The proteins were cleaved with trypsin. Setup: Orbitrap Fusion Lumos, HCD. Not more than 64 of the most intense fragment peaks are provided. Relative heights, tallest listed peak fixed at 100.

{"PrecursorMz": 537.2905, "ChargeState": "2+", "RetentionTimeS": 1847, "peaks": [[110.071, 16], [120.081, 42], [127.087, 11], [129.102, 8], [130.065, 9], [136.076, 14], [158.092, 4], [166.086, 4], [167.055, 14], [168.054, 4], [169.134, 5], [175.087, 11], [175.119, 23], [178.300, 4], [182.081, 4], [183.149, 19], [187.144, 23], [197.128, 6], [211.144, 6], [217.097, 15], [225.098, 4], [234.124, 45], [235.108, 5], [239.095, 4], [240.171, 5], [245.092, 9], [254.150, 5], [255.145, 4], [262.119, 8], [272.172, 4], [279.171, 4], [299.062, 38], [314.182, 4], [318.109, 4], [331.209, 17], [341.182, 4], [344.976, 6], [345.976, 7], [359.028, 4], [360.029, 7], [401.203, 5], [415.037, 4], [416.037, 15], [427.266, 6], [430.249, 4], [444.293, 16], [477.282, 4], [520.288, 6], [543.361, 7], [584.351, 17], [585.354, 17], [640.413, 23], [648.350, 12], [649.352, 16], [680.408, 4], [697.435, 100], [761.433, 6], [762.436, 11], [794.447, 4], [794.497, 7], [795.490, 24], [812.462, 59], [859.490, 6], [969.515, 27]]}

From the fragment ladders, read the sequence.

The precursor's neutral mass is 1072.566 Da, given m/z 537.2905 and charge 2+.

Beginning at water plus a proton (19.018), read the y ions from the C-terminus:
y1 175.119: +156.101 = R
y? 331.209: +156.090 = a mass that would fit R, or G + V
y? 444.293: +113.084 = L/I
y? 543.361: +99.068 = V
y? 640.413: +97.052 = P
y? 697.435: +57.022 = G
y? 812.462: +115.027 = D
Delta (MH+ - last y): 261.11 = a mass that would fit F + N

Together the steps give [261.11]DGPVL[156.090]R, with each open stretch written as its mass. L = Leu or Ile.

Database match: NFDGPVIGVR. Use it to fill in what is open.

261.11 Da is NF, whose residues add up to 261.111.
156.090 Da is GV, whose residues add up to 156.090.
Peptide mass: 1072.567 Da (calculated).

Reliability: almost certain
Ion assignments:
mz,ion
120.08,F immonium
158.09,y1-17
169.13,internal PV-28
175.12,y1
197.13,internal PV
234.12,a2
245.09,b2-17
254.15,internal GPV
262.12,b2
314.18,y3-17
331.21,y3
427.27,y4-17
444.29,y4
543.36,y5
640.41,y6
680.41,y7-17
697.44,y7
794.45,y8-18
812.46,y8